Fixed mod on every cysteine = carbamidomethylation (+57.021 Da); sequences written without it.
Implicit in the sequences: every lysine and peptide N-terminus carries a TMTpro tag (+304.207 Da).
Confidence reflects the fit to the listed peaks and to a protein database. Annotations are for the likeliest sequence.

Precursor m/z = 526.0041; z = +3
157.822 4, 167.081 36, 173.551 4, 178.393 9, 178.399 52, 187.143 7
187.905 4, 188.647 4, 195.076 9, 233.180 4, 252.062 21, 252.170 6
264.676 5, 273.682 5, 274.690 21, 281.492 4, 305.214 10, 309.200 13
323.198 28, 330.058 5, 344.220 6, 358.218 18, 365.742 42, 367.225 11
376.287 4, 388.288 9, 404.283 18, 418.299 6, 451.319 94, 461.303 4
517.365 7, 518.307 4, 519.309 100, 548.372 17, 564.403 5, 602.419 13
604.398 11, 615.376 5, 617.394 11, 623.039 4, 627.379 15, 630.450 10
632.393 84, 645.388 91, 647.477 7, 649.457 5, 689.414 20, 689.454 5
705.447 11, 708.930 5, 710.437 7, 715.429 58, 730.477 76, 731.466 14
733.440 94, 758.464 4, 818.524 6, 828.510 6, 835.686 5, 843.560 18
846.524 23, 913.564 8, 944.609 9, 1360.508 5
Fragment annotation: 451.319 y1 +K; 548.372 y2 +P; 274.690 y2++; 617.394 y3 +S[-18.0106]; 309.200 y3++; 730.477 y4 +L; 365.742 y4++; 843.560 y5 +L; 944.609 y6 +T; 404.283 b1 +V; 519.309 b2 +D; 632.393 b3 +L; 733.440 b4 +T; 846.524 b5 +L; 715.429 b4-H2O; 828.510 b5-H2O; 376.287 a1; 604.398 a3; 705.447 a4; 818.524 a5; 167.081 S[-18.0106]P internal; 305.214 tag ion
Best hit: VDLTLLS[-18.0106]PK
Confidence: 0.90
Precursor mass error: +0.8 ppm
Explained intensity: 62%
Bonds covered: 8 of 8
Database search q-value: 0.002
Source protein: Isoform 4 of Microtubule-associated protein 4 (MAP4, P27816-4)

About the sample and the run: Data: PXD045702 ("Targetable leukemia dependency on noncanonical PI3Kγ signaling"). Derived from Homo sapiens. Experimental condition: extract: phosphopeptide enrichment (Fe-NTA). Enzyme used for proteolysis: trypsin. Run on Orbitrap Fusion Lumos, fragmented with HCD.